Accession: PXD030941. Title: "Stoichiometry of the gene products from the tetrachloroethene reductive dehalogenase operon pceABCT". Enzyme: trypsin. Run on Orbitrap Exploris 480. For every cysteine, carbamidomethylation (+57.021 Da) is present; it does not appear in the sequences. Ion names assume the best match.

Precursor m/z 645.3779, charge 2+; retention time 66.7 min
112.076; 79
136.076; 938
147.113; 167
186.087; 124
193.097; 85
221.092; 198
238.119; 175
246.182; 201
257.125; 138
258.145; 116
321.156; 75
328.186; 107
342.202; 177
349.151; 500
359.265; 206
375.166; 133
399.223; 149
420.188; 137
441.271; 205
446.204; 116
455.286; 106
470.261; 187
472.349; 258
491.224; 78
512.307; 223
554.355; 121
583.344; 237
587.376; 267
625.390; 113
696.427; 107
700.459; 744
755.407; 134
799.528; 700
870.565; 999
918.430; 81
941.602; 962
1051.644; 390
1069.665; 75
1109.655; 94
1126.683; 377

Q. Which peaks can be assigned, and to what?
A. 136.076: Imm-Y, 147.113: y1, 186.087: int(GQ), 193.097: a2, 221.092: b2, 246.182: y2, 257.125: int(GQA), 321.156: a3, 328.186: int(VLD), 342.202: int(LDI), 349.151: b3, 359.265: y3, 399.223: int(AVLD), 420.188: b4, 441.271: int(VLDI), 455.286: int(LDII), 472.349: y4, 491.224: b5, 587.376: y5, 700.459: y6, 799.528: y7, 870.565: y8, 941.602: y9, 1051.644: y10-H2O, 1069.665: y10, 1109.655: y11-NH3, 1126.683: y11

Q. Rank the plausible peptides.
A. YGQAAVLDIIVK
Conf.: secure, 99%

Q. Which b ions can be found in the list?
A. b2, b3, b4 and b5.

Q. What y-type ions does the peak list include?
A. y1, y2, y3, y4, y5, y6, y7, y8, y9, y10 and y11.

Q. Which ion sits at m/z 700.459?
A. m/z: 700.459 | Ion: y6 | Description: the last 6 residues (LDIIVK), charge 1+